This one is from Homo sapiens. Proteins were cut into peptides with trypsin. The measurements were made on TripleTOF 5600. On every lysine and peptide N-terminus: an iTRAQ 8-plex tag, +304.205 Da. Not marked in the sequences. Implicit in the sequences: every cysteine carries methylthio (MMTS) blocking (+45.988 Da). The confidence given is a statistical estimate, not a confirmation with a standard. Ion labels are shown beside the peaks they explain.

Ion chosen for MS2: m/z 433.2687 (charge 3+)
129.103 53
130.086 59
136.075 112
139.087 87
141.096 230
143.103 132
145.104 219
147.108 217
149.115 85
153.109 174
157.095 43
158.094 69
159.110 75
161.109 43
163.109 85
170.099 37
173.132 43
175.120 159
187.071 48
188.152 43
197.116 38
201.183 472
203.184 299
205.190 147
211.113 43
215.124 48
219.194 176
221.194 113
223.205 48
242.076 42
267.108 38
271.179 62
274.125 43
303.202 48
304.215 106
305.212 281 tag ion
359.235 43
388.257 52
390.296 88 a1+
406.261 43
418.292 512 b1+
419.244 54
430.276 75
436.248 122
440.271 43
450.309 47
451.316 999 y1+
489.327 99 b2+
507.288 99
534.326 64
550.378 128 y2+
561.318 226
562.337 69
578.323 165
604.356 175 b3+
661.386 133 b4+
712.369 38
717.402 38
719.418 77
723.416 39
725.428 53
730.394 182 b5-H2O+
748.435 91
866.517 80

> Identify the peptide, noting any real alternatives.
IADGSVK (confidence 0.98)

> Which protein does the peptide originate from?
Aldo-keto reductase family 1 member C1 (AKR1C1, Q04828), residues 69 to 75; it is shared, with other genes numbering 3.

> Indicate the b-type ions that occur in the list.
b1, b2, b3 and b4.

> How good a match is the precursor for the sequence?
That is an error of -1.5 ppm, since the calculated m/z is 433.2694.